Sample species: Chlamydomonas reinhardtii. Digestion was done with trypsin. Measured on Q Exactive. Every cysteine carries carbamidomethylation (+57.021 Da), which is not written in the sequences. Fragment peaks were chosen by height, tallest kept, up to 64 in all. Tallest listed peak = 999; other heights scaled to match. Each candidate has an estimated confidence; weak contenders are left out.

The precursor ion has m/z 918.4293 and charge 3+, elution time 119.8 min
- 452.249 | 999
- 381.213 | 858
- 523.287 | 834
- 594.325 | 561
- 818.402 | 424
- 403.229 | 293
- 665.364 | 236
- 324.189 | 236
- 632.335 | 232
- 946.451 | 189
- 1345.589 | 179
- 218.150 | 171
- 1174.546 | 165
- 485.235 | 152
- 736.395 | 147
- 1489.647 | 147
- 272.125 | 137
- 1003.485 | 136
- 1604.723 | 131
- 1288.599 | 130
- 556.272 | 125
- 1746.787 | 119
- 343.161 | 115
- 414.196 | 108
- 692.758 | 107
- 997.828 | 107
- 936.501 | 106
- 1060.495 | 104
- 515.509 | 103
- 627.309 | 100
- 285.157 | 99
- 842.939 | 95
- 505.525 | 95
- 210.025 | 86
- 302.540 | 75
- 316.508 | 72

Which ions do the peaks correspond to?
218.150: y(2)
403.229: y(4)
632.335: y(6)
818.402: y(8)
946.451: y(10)
1003.485: y(11)
1060.495: y(12)
1174.546: y(14)
1288.599: y(16)
1345.589: y(17)
1489.647: y(19)
1746.787: y(22)
324.189: b(3)
381.213: b(4)
452.249: b(5)
523.287: b(6)
594.325: b(7)
665.364: b(8)
736.395: b(9)
272.125: int(AAE)
285.157: int(AAAA)
343.161: int(AAAE)

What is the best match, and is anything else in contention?
[-17.0265]-QLVGAAAAAEAAAADGSGGGGGGGGAGETQGQAK (confidence 0.99)

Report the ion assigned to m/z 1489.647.
For m/z 1489.647, the assignment is y(19): the last 19 residues (GSGGGGGGGGAGETQGQAK), charge 1+.